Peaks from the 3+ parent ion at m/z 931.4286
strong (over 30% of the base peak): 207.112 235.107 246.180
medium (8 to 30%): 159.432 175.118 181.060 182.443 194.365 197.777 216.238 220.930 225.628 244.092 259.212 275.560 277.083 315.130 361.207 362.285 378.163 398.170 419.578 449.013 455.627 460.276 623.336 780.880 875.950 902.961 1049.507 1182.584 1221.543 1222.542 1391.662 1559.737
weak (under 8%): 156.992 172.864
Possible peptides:
#1 AYYANEEM(ox)PAGLGDRC(cam)ELLYVDVK | 90%
Chemical formula: C122H186N30O41S2 | Share of listed intensity explained: 58% | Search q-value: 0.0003 | From protein: Uncharacterized protein (Fjoh_0411, A5FMX9) | Taxon: Flavobacterium johnsoniae | Neutral mass: 2791.264 Da | Order not shown by the fragments: A1-Y2, A4-M8, P9-L19, V23-K24
Marked peaks: a(2) 207.112 | y(2) 246.180 | b(2) 235.107 | y(3) 361.207 | b(3) 398.170 | y(16)++ 902.961 | internal YVD 378.163 | internal NE 244.092 | y(5) 623.336 | internal ANE 315.130 | y(4) 460.276 | internal EM(ox) 277.083

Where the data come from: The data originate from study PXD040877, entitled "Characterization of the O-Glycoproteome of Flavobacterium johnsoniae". The sample material stems from Flavobacterium johnsoniae UW101. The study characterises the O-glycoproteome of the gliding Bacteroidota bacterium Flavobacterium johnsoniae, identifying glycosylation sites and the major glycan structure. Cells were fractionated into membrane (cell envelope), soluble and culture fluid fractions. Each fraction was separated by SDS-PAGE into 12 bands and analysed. Sample conditions: strain: UW101; material: soluble fraction; extract: SDS-PAGE gel bands, trypsin digest. Protease for the digest: trypsin. Spectrometer: Orbitrap Fusion Lumos.